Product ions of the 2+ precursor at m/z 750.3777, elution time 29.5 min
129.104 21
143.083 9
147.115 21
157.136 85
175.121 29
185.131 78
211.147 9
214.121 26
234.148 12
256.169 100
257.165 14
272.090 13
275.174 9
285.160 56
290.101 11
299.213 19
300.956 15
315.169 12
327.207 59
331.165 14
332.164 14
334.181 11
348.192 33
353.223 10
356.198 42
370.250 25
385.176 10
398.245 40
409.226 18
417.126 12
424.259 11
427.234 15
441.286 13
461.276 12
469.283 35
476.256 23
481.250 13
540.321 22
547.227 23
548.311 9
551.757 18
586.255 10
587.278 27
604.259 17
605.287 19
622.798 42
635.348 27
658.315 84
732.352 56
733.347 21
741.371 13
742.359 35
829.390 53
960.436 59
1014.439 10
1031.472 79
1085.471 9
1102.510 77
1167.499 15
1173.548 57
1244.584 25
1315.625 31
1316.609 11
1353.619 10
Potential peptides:
1. AIAAAAAMSHESNQK, confident, 99%
Molecular formula: C61H102N20O22S; Precursor error: +14.0 ppm; Matched intensity: 70%; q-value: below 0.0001; Protein's organism: Leuconostoc gasicomitatum; Precursor neutral mass: 1498.741 Da; Order not fixed by the main ion series: A1-I2, H10-E11, S12-N13
Interpreted peaks:
129.104 21 y1-H2O
143.083 9 internal AA
147.115 21 y1
157.136 85 a2
175.121 29 ?
185.131 78 b2
211.147 9 ?
214.121 26 internal AAA
234.148 12 ?
256.169 100 b3
257.165 14 y2-H2O
272.090 13 ?
275.174 9 y2
285.160 56 internal AAAA
290.101 11 ?
299.213 19 a4
300.956 15 ?
315.169 12 ?
327.207 59 b4
331.165 14 ?
332.164 14 ?
334.181 11 ?
348.192 33 ?
353.223 10 ?
356.198 42 ?
370.250 25 a5
385.176 10 ?
398.245 40 b5
409.226 18 ?
417.126 12 ?
424.259 11 ?
427.234 15 ?
441.286 13 a6
461.276 12 ?
469.283 35 b6
476.256 23 y4
481.250 13 ?
540.321 22 b7
547.227 23 ?
548.311 9 ?
551.757 18 y10²⁺
586.255 10 ?
587.278 27 y11²⁺
604.259 17 ?
605.287 19 ?
622.798 42 y12²⁺
635.348 27 ?
658.315 84 y13²⁺
732.352 56 ?
733.347 21 ?
741.371 13 parent-H2O²⁺
742.359 35 y6
829.390 53 y7
960.436 59 y8
1014.439 10 y9-NH3
1031.472 79 y9
1085.471 9 ?
1102.510 77 y10
1167.499 15 ?
1173.548 57 y11
1244.584 25 y12
1315.625 31 y13
1316.609 11 ?
1353.619 10 ?

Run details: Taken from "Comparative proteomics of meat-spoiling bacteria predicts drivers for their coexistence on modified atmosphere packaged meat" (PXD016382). Conditions of this sample: material: bacterial cells; medium: meat simulation medium; time: exponential growth phase. The protein sample was treated with trypsin for digestion. Data were collected with HCD fragmentation on Q Exactive HF-X.